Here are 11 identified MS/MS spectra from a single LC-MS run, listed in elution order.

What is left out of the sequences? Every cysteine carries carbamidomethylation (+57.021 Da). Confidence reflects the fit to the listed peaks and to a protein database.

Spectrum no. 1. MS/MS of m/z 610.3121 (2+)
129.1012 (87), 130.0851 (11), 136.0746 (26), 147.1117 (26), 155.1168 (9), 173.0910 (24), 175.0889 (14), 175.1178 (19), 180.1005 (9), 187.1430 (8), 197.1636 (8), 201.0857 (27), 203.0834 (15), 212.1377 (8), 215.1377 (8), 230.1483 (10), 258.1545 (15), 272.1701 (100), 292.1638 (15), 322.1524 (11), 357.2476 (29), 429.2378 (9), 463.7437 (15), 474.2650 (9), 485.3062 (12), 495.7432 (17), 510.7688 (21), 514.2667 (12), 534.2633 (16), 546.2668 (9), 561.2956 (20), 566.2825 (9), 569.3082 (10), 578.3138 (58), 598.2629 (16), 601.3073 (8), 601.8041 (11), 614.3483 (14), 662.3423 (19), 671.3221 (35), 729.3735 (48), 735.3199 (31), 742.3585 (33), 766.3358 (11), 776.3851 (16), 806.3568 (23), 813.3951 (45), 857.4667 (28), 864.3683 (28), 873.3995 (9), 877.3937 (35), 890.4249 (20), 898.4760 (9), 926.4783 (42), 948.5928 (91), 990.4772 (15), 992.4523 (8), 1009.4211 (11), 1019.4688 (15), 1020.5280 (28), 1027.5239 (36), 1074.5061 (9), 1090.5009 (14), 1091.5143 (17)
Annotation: 175.1178 (y1 +R), 322.1524 (y2 +M(ox)), 598.2629 (y4 +FE), 735.3199 (y5 +H), 806.3568 (y6 +A), 877.3937 (y7 +A), 990.4772 (y8 +L), 495.7432 (y8++), 1091.5143 (y9 +T), 546.2668 (y9++), 230.1483 (b2 +KT), 485.3062 (b5 +LAA), 898.4760 (b8 +HFE), 258.1545 (y2-CH4SO), 534.2633 (y4-CH4SO), 671.3221 (y5-CH4SO), 742.3585 (y6-CH4SO), 813.3951 (y7-CH4SO), 926.4783 (y8-CH4SO), 463.7437 (y8-CH4SO++), 1027.5239 (y9-CH4SO), 1074.5061 (y9-NH3), 514.2667 (y9-CH4SO++), 212.1377 (b2-H2O), 578.3138 (p-CH4SO++), 601.3073 (p-H2O++), 601.8041 (p-NH3++)
Proposed sequence: KTLAAHFEM(ox)R
Match probability: 99%
Probable second peptide in the scan: AEYKDEQPLK, charge 2, m/z 610.81; its peaks: 147.1117 (y1), 201.0857 (b2), 357.2476 (y3), 614.3483 (y5), 729.3735 (y6), 857.4667 (y7), 864.3683 (b7), 1020.5280 (y8)

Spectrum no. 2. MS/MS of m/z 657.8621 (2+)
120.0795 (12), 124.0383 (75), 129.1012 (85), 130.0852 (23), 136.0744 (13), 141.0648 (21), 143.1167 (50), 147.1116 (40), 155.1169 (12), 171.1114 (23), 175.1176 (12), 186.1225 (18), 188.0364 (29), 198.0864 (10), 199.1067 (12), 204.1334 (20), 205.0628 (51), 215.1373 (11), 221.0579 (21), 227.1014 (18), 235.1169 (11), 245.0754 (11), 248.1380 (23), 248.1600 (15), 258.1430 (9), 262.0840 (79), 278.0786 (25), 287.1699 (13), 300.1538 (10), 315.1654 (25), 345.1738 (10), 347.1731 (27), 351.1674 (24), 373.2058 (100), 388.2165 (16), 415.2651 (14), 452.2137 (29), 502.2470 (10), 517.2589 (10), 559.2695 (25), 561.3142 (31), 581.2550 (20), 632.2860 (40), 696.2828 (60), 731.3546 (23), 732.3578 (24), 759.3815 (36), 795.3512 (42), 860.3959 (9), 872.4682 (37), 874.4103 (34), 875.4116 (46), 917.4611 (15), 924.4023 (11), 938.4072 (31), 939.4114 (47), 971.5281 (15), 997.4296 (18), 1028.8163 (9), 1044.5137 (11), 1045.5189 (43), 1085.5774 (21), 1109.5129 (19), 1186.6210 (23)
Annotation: 147.1116 (y1 +K), 373.2058 (y3 +PE), 502.2470 (y4 +E), 559.2695 (y5 +G), 759.3815 (y7 +SI), 872.4682 (y8 +I), 971.5281 (y9 +V), 1085.5774 (y10 +N), 1186.6210 (y11 +T), 129.1012 (y1-H2O), 130.0852 (y1-NH3), 258.1430 (y2-H2O)
Proposed sequence: KTNVISIGEPEK
Match probability: 99%

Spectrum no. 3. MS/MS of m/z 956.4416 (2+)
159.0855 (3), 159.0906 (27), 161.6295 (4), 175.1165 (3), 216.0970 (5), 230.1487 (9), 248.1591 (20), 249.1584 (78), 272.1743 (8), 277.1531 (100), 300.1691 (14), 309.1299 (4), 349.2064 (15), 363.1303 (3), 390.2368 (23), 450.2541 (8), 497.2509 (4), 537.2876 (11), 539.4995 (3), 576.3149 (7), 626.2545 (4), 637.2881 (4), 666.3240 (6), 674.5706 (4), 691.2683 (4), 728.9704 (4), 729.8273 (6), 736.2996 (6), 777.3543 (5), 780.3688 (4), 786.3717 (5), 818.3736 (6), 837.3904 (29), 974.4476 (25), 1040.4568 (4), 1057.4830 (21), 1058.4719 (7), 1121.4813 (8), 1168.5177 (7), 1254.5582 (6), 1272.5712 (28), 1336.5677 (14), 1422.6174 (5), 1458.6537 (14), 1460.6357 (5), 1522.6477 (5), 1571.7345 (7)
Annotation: 248.1591 (y2 +TK), 349.2064 (y3 +T), 450.2541 (y4 +T), 537.2876 (y5 +S), 666.3240 (y6 +E), 780.3688 (y7 +N), 837.3904 (y8 +G), 974.4476 (y9 +H), 1121.4813 (y10 +M(ox)), 1336.5677 (y12 +SQ), 1522.6477 (y13 +W), 818.3736 (y14++ +L), 277.1531 (b2 +IY), 390.2368 (b3 +L), 576.3149 (b4 +W), 230.1487 (y2-H2O), 1272.5712 (y12-CH4SO), 1458.6537 (y13-CH4SO), 1571.7345 (y14-CH4SO), 786.3717 (y14-CH4SO++), 1057.4830 (b8-H2O), 1058.4719 (b8-NH3), 249.1584 (a2), 216.0970 (internal-SQ), 272.1743 (internal-LW-CO), 300.1691 (internal-LW), 309.1299 (internal-HGN), 363.1303 (internal-SQM(ox)), 159.0906 (immonium W)
Proposed sequence: IYLWSQM(ox)HGNESTTTK
Match probability: 99%

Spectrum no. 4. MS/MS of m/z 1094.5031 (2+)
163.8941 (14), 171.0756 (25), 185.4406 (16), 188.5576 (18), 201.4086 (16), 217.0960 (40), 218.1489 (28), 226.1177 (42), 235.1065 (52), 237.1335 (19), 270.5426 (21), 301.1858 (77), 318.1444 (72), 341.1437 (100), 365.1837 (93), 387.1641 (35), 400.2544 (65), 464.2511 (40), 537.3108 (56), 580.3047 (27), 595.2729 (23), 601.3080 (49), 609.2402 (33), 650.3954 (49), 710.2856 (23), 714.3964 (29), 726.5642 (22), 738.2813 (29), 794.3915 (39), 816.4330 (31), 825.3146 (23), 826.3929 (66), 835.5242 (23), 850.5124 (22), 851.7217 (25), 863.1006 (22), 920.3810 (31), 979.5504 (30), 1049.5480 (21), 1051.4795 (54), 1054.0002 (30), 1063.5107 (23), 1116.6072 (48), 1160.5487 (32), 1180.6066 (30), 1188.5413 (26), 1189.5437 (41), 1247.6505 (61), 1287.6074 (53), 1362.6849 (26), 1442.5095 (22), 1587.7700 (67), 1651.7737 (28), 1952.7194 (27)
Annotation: 218.1489 (y2 +AK), 365.1837 (y3 +M(ox)), 464.2511 (y4 +V), 601.3080 (y5 +H), 714.3964 (y6 +L), 1180.6066 (y10), 1651.7737 (y14), 826.3929 (y14++), 235.1065 (b2 +FS), 301.1858 (y3-CH4SO), 400.2544 (y4-CH4SO), 537.3108 (y5-CH4SO), 650.3954 (y6-CH4SO), 850.5124 (y8-CH4SO), 979.5504 (y9-CH4SO), 1116.6072 (y10-CH4SO), 1247.6505 (y11-CH4SO), 794.3915 (y14-CH4SO++), 217.0960 (b2-H2O), 318.1444 (b3-H2O), 341.1437 (internal-PQD), 609.2402 (internal-PQDMH), 738.2813 (internal-PQDMHE)
Proposed sequence: FSTSNPQDMHESILHVM(ox)AK
Match probability: 90%

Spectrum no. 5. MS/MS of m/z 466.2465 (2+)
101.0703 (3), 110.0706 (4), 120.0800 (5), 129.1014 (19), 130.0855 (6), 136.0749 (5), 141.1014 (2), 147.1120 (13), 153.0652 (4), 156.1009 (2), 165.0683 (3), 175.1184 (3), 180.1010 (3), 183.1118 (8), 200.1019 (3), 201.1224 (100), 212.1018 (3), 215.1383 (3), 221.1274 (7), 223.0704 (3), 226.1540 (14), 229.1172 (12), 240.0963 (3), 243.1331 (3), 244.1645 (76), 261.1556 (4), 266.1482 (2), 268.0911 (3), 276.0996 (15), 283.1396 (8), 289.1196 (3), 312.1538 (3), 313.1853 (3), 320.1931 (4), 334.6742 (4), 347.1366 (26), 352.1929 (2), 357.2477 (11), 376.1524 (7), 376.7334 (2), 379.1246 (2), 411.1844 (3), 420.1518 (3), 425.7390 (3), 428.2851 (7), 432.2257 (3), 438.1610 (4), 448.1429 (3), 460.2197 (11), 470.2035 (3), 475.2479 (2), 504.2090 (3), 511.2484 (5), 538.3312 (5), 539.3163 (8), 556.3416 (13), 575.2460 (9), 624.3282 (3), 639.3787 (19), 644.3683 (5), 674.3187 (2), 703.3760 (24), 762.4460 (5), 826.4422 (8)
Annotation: 147.1120 (y1 +K), 244.1645 (y2 +P), 357.2477 (y3 +L), 428.2851 (y4 +A), 556.3416 (y5 +Q), 703.3760 (y6 +M(ox)), 352.1929 (y6++), 229.1172 (b2 +DL), 376.1524 (b3 +M(ox)), 504.2090 (b4 +Q), 575.2460 (b5 +A), 129.1014 (y1-H2O), 130.0855 (y1-NH3), 226.1540 (y2-H2O), 539.3163 (y5-NH3), 639.3787 (y6-CH4SO), 320.1931 (y6-CH4SO++), 312.1538 (b3-CH4SO), 511.2484 (b5-CH4SO), 624.3282 (b6-CH4SO), 201.1224 (a2), 200.1019 (internal-QA), 276.0996 (internal-M(ox)Q), 313.1853 (internal-QAL), 347.1366 (internal-M(ox)QA), 460.2197 (internal-LM(ox)QA), 101.0703 (immonium Q)
Proposed sequence: DLM(ox)QALPK
Match probability: 99%

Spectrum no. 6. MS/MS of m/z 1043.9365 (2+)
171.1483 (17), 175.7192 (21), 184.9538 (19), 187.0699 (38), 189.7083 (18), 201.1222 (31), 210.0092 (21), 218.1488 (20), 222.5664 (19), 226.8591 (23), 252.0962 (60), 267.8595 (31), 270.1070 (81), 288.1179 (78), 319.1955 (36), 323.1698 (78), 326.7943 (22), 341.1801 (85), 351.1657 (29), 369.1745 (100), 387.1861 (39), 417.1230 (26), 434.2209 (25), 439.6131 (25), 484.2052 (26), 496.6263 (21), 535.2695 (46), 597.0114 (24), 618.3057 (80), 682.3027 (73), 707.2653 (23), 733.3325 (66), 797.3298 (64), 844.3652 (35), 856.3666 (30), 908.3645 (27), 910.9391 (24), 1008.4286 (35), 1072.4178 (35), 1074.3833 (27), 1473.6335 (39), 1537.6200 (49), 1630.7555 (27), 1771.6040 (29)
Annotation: 218.1488 (y2 +AK), 319.1955 (y3 +T), 434.2209 (y4 +D), 535.2695 (y5 +T), 682.3027 (y6 +M(ox)), 797.3298 (y7 +D), 1072.4178 (y9 +M(ox)Q), 187.0699 (b2 +EG), 288.1179 (b3 +T), 387.1861 (b4 +V), 201.1222 (y2-NH3), 618.3057 (y6-CH4SO), 733.3325 (y7-CH4SO), 908.3645 (y8-NH3), 1008.4286 (y9-CH4SO), 1537.6200 (y14-CH4SO), 270.1070 (b3-H2O), 369.1745 (b4-H2O), 417.1230 (internal-DADD)
Proposed sequence: EGTVVDADDLM(ox)QDM(ox)TDTAK
Match probability: 99%

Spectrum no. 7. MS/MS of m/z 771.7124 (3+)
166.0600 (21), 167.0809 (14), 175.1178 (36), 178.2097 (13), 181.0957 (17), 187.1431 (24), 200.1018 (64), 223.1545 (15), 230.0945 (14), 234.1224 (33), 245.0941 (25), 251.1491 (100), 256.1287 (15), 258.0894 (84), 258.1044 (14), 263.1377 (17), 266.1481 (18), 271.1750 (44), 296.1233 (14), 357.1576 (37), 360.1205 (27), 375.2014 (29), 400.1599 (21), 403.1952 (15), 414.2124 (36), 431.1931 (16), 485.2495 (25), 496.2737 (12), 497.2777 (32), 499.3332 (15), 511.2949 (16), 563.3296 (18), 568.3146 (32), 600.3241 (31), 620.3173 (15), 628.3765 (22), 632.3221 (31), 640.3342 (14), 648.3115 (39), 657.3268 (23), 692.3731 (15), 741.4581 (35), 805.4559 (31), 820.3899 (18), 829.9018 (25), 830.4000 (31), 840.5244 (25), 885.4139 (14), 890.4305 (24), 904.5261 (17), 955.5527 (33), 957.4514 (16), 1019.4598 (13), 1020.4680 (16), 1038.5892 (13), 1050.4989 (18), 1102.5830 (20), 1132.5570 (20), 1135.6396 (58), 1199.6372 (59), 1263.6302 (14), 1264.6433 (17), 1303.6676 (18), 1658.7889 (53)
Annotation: 175.1178 (y1 +R), 563.3296 (y4 +LM(ox)K), 692.3731 (y5 +E), 805.4559 (y6 +L), 904.5261 (y7 +V), 1263.6302 (y10 +PM(ox)D), 632.3221 (y10++), 251.1491 (b2 +LH), 414.2124 (b3 +Y), 485.2495 (b4 +A), 648.3115 (b5 +Y), 1050.4989 (b9), 499.3332 (y4-CH4SO), 628.3765 (y5-CH4SO), 741.4581 (y6-CH4SO), 840.5244 (y7-CH4SO), 955.5527 (y8-CH4SO), 1102.5830 (y9-CH4SO), 1199.6372 (y10-CH4SO), 600.3241 (y10-CH4SO++), 234.1224 (b4-H2O++), 885.4139 (b8-H2O), 223.1545 (a2), 620.3173 (a5), 256.1287 (internal-PTG), 360.1205 (internal-PM(ox)D), 403.1952 (internal-PTGF), 1264.6433 (y10 iso1)
Proposed sequence: LHYAYPTGFPM(ox)DVLELM(ox)KR
Match probability: 99%

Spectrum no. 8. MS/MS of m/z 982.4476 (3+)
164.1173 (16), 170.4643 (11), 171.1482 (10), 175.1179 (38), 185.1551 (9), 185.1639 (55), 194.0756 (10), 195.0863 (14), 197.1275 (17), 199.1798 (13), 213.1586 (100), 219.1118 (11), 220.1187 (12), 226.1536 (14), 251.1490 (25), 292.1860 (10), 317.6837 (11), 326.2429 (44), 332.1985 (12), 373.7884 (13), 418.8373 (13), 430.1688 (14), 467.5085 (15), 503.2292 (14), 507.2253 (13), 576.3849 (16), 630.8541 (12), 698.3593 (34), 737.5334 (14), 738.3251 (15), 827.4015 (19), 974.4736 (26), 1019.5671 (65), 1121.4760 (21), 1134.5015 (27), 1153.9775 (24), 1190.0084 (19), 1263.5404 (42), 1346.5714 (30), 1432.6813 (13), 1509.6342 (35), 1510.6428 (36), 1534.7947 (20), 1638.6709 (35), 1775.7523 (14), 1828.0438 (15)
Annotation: 175.1179 (y1 +R), 698.3593 (y5), 827.4015 (y6 +E), 974.4736 (y7 +F), 1134.5015 (y8 +C), 1263.5404 (y9 +E), 213.1586 (b2 +VL), 326.2429 (b3 +L), 576.3849 (b5 +LH), 1346.5714 (y10-CH4SO), 1509.6342 (y11-CH4SO), 1775.7523 (y13-CH4SO), 185.1639 (a2), 430.1688 (internal-HEY), 1510.6428 (y11-CH4SO iso1)
Proposed sequence: VLLLHGGPAM(ox)THEYM(ox)ECFETFFQR
Match probability: 90%

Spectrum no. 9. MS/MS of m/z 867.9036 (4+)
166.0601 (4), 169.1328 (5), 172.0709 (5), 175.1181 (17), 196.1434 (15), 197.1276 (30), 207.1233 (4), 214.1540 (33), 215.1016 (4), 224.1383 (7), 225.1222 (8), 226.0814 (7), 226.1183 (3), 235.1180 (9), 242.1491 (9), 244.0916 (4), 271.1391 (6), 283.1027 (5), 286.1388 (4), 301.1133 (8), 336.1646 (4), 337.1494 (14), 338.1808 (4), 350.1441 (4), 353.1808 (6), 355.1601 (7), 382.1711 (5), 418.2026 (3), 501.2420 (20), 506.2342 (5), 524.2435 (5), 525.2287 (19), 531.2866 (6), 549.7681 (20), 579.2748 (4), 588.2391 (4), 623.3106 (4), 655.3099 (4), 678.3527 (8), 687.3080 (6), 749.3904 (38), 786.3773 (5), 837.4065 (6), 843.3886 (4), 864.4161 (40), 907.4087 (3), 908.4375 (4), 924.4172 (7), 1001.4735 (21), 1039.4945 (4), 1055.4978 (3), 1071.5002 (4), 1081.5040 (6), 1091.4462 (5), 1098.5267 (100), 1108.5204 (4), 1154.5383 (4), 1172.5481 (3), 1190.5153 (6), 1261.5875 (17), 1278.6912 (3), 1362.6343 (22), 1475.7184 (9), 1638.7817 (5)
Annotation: 175.1181 (y1 +R), 418.2026 (y3 +QD), 531.2866 (y4 +L), 678.3527 (y5 +F), 749.3904 (y6 +A), 864.4161 (y7 +D), 1001.4735 (y8 +H), 501.2420 (y8++), 1098.5267 (y9 +P), 549.7681 (y9++), 1261.5875 (y10 +Y), 1362.6343 (y11 +T), 1475.7184 (y12 +L), 1638.7817 (y13 +Y), 1071.5002 (y17++), 242.1491 (b2 +QI), 907.4087 (b23+++), 1081.5040 (y9-NH3), 1039.4945 (y17-CH4SO++), 224.1383 (b2-H2O), 225.1222 (b2-NH3), 353.1808 (b3-H2O), 524.2435 (b5-H2O), 525.2287 (b5-NH3), 623.3106 (b6-H2O), 837.4065 (b8-H2O), 908.4375 (b9-H2O), 1172.5481 (b11-H2O), 655.3099 (b12-H2O++), 214.1540 (a2), 172.0709 (internal-NG), 207.1233 (internal-PH-CO), 215.1016 (internal-VD), 226.0814 (internal-EN-H2O), 235.1180 (internal-PH), 244.0916 (internal-EN), 271.1391 (internal-NGV), 283.1027 (internal-ENG-H2O), 286.1388 (internal-VDA), 301.1133 (internal-ENG), 338.1808 (internal-THV), 350.1441 (internal-PHD)
Proposed sequence: QIENGVVDAYTHVM(ox)EQYLTYPHDAFLQDR
Match probability: 99%

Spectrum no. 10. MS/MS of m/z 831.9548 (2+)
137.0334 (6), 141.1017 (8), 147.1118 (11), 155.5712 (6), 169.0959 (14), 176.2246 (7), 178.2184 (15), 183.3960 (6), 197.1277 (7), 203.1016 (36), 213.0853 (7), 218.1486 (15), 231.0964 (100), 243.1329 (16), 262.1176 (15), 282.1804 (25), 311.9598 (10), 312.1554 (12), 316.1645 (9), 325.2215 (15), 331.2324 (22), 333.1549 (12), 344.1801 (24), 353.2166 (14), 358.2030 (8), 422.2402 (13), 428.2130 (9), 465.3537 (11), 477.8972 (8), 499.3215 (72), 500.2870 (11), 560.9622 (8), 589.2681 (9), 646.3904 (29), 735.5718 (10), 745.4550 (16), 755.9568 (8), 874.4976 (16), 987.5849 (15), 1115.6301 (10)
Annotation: 147.1118 (y1 +K), 218.1486 (y2 +A), 331.2324 (y3 +I), 499.3215 (y5 +PA), 646.3904 (y6 +F), 745.4550 (y7 +V), 874.4976 (y8 +E), 987.5849 (y9 +L), 231.0964 (b2 +TE), 344.1801 (b3 +L), 213.0853 (b2-H2O), 203.1016 (a2), 141.1017 (internal-PA-CO), 169.0959 (internal-PA), 243.1329 (internal-EL), 262.1176 (internal-FN), 282.1804 (internal-PAI), 316.1645 (internal-FPA), 333.1549 (internal-FNA), 353.2166 (internal-PAIA), 428.2130 (internal-NALE)
Proposed sequence: TELFNALEVFPAIAK
Match probability: 99%

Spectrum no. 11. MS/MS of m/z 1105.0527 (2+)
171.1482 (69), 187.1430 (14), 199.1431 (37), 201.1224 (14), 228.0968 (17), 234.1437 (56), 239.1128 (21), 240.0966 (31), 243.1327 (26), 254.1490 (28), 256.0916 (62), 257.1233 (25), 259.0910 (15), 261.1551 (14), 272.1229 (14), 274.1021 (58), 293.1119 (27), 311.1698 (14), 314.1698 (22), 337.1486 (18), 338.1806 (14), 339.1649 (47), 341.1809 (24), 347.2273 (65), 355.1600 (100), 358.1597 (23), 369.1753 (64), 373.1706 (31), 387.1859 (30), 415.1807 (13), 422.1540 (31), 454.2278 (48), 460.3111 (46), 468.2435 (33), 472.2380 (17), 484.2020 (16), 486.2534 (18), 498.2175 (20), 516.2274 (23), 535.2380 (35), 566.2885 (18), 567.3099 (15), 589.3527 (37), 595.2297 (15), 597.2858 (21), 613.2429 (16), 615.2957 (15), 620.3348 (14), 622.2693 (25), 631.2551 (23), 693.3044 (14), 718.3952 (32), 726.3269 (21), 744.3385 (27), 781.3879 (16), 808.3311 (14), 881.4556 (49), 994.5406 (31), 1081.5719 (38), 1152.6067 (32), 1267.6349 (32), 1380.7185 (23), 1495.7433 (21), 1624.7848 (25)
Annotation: 234.1437 (y2 +SK), 347.2273 (y3 +L), 460.3111 (y4 +I), 589.3527 (y5 +E), 718.3952 (y6 +E), 881.4556 (y7 +Y), 994.5406 (y8 +L), 1081.5719 (y9 +S), 1152.6067 (y10 +A), 1267.6349 (y11 +D), 1380.7185 (y12 +L), 1495.7433 (y13 +D), 1624.7848 (y14 +E), 199.1431 (b2 +VV), 454.2278 (b5-NH3), 567.3099 (b6-NH3), 171.1482 (a2), 256.0916 (internal-DAS-H2O), 274.1021 (internal-DAS), 358.1597 (internal-IED), 387.1859 (internal-LDAS), 415.1807 (internal-DLDA), 422.1540 (internal-YEE), 535.2380 (internal-LYEE)
Proposed sequence: VVNGTIEDLDASLYEEILSK at M+1
Match probability: 90%

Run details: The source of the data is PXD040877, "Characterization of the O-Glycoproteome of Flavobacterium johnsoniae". Biological source: Flavobacterium johnsoniae UW101. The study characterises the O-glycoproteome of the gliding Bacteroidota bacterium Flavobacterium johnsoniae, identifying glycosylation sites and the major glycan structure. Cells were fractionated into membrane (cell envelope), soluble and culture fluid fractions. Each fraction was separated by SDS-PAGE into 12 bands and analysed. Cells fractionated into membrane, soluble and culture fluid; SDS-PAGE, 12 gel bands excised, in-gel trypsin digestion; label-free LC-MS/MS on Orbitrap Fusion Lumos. Sample conditions: strain: UW101; material: soluble fraction; extract: SDS-PAGE gel bands, trypsin digest. Digestion protease: trypsin. The experiment used Orbitrap Fusion Lumos as its mass spectrometer.